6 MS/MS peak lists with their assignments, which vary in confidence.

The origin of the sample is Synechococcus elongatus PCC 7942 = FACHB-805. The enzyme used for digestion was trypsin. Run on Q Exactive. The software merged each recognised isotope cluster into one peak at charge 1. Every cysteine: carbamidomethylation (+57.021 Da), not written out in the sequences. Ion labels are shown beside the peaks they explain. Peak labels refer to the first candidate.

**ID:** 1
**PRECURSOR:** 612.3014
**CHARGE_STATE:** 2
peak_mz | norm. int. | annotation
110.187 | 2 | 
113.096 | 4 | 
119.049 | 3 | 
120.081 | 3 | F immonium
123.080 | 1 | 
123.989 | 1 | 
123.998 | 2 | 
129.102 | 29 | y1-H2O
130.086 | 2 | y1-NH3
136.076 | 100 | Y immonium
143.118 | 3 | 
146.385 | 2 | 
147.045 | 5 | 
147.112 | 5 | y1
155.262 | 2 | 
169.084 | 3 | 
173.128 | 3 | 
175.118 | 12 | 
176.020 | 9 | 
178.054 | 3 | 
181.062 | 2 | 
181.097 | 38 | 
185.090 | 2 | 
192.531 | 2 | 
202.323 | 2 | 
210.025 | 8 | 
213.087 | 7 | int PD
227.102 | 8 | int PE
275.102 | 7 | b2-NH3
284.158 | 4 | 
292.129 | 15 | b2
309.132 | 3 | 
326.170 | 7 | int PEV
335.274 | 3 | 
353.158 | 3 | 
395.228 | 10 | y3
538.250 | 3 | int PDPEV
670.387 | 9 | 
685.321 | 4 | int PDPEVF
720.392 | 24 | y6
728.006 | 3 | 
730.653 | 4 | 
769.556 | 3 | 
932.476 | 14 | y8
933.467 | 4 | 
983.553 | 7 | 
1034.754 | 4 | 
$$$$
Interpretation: YQPDPEVFTK 65%

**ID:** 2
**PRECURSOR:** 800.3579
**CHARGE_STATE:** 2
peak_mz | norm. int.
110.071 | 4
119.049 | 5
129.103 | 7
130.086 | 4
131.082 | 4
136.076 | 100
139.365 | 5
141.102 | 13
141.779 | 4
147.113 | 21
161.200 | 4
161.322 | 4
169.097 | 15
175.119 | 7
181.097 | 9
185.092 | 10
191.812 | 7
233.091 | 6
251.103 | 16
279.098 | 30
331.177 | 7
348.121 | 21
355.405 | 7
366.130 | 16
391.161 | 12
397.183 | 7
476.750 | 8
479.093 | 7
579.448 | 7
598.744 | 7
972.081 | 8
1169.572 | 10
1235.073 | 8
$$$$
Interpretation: no peptide assigned

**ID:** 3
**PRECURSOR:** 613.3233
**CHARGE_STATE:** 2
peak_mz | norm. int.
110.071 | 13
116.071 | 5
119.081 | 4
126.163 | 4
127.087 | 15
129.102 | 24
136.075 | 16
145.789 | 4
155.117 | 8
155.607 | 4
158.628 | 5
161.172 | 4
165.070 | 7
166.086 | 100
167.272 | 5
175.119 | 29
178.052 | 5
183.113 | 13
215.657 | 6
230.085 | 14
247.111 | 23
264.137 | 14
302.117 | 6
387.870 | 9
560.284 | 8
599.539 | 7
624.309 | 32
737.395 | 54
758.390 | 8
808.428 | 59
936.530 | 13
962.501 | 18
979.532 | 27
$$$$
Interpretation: not identified

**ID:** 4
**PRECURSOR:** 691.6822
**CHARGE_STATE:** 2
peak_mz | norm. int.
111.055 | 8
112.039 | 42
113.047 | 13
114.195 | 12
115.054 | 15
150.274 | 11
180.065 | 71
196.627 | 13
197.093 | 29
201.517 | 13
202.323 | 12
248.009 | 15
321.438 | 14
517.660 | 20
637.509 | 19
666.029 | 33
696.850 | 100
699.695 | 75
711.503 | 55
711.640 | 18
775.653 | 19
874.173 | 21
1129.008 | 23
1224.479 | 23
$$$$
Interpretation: unassigned

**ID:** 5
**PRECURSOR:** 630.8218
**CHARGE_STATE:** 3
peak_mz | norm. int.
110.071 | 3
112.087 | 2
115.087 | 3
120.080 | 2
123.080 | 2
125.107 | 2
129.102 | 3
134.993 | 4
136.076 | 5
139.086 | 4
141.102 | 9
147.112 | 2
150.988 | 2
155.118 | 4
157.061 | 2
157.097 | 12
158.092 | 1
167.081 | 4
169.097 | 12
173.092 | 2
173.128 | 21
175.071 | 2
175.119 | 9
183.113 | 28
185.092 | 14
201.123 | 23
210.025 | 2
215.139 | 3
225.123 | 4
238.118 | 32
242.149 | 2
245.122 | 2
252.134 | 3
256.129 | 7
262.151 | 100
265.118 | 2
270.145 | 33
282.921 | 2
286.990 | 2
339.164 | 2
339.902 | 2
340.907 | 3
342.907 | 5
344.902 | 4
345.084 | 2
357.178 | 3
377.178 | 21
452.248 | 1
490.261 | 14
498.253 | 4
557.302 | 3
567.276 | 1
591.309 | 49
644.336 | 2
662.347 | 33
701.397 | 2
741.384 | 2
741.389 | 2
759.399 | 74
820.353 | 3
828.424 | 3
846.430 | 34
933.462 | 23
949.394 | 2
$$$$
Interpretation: no confident match

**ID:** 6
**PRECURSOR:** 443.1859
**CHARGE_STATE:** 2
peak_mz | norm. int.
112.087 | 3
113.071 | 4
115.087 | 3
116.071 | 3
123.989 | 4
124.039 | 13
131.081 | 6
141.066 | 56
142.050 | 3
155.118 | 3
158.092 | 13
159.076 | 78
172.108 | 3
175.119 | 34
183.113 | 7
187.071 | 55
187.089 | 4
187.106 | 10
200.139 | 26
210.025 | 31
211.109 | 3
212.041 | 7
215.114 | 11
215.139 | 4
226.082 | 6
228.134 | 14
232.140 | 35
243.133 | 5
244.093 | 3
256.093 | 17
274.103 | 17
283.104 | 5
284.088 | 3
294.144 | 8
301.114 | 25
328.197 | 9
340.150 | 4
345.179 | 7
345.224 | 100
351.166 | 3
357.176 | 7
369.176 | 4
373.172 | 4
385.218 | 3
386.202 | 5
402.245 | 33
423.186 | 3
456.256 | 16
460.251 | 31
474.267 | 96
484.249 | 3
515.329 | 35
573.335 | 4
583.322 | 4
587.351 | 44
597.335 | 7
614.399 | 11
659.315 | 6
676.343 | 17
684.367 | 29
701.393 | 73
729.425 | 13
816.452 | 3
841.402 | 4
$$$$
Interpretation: unknown